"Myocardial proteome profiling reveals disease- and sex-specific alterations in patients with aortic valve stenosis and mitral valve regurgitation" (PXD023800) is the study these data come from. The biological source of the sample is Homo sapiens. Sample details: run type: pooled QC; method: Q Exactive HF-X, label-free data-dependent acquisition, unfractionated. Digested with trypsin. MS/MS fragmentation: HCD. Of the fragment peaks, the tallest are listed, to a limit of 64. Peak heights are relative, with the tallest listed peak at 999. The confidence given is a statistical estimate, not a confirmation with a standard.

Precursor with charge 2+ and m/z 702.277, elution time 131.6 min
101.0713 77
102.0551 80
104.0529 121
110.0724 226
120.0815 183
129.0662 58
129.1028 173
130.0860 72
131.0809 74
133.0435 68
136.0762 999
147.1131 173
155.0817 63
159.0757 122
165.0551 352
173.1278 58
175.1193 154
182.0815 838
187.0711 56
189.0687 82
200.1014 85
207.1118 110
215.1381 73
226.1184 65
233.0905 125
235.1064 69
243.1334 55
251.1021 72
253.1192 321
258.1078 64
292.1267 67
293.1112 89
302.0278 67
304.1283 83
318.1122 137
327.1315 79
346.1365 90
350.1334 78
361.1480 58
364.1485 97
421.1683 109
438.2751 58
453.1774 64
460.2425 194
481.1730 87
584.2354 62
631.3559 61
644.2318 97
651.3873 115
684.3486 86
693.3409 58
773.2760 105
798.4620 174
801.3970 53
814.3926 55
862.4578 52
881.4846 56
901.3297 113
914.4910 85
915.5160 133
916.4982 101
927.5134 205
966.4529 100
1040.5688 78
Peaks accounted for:
182.08  y_1+ +Y
253.12  y_2+ +A
189.07  b_2+ +MG
318.11  b_3+ +E
481.17  b_4+ +Y
644.23  b_5+ +Y
773.28  b_6+ +E
901.33  b_7+ +Q
235.11  y_2-H2O+
453.18  a_4+
350.13  internal-GEY
421.17  internal-YEQ
584.24  internal-YYEQ
101.07  immonium Q
102.06  immonium E
104.05  immonium M
136.08  immonium Y
Best hit: MGEYYEQYSAY
Estimated probability: 0.99
Other possibilities: none in contention
PTMs: none; Molecular formula: C64H82N12O22S; Share of listed intensity explained: 42%; Backbone bonds with an ion: 8 of 10; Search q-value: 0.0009; Order not fixed by the main ion series: M1-G2, Y8-S9